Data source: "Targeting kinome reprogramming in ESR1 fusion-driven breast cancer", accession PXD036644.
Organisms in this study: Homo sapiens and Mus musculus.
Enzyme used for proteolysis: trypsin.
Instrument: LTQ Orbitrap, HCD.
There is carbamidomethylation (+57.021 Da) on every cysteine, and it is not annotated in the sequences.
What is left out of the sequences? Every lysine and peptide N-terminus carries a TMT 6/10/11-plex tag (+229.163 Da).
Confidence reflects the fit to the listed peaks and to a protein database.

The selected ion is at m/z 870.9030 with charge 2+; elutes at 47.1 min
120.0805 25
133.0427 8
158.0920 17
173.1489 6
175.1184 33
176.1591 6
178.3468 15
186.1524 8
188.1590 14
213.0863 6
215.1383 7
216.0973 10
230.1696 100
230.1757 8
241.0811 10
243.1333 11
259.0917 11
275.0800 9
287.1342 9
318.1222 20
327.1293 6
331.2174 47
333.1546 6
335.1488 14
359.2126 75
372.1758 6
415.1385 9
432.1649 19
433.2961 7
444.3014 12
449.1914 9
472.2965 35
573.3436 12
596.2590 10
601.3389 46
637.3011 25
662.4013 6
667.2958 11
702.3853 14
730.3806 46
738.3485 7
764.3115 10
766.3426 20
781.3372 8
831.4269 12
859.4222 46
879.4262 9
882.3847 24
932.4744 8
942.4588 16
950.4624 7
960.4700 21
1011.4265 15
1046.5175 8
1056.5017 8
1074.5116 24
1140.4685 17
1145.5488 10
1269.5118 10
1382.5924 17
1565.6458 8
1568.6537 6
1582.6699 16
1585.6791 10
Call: ELEEETNAFNCR (0.99)
Mods: only the fixed ones
Formula: C69[13C]4H114N19[15N]O27S
Bonds covered: 11 of 11
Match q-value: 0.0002
Source protein: Septin-8 (Septin8, Q8CHH9)
Organism: Mus musculus
Measured neutral mass: 1739.791 Da
Order not fixed by the main ion series: none
Assignments:
120.0805 25 imm F
133.0427 8 imm C(cam)
158.0920 17 y1-NH3
173.1489 6 unassigned
175.1184 33 y1
176.1591 6 unassigned
178.3468 15 unassigned
186.1524 8 unassigned
188.1590 14 unassigned
213.0863 6 unassigned
215.1383 7 int LE-CO
216.0973 10 int TN
230.1696 100 intact tag
230.1757 8 unassigned
241.0811 10 int EE-H2O
243.1333 11 int LE
259.0917 11 int EE
275.0800 9 int NC
287.1342 9 int TNA
318.1222 20 y2-NH3
327.1293 6 unassigned
331.2174 47 a1
333.1546 6 int NAF
335.1488 14 y2
359.2126 75 b1
372.1758 6 int LEE
415.1385 9 unassigned
432.1649 19 y3-NH3
433.2961 7 unassigned
444.3014 12 a2
449.1914 9 y3
472.2965 35 b2
573.3436 12 a3
596.2590 10 y4
601.3389 46 b3
637.3011 25 unassigned
662.4013 6 unassigned
667.2958 11 y5
702.3853 14 a4
730.3806 46 b4
738.3485 7 unassigned
764.3115 10 y6-NH3
766.3426 20 unassigned
781.3372 8 y6
831.4269 12 a5
859.4222 46 b5
879.4262 9 unassigned
882.3847 24 y7
932.4744 8 a6
942.4588 16 b6-H2O
950.4624 7 unassigned
960.4700 21 b6
1011.4265 15 y8
1046.5175 8 a7
1056.5017 8 b7-H2O
1074.5116 24 b7
1140.4685 17 y9
1145.5488 10 b8
1269.5118 10 y10
1382.5924 17 y11
1565.6458 8 unassigned
1568.6537 6 unassigned
1582.6699 16 unassigned
1585.6791 10 unassigned
Likely also present: EYDELAETQGK, charge 2, m/z 870.96; its peaks: y2 433.2961, b3 637.3011, y4 662.4013, b4 766.3426, b5 879.4262, b6 950.4624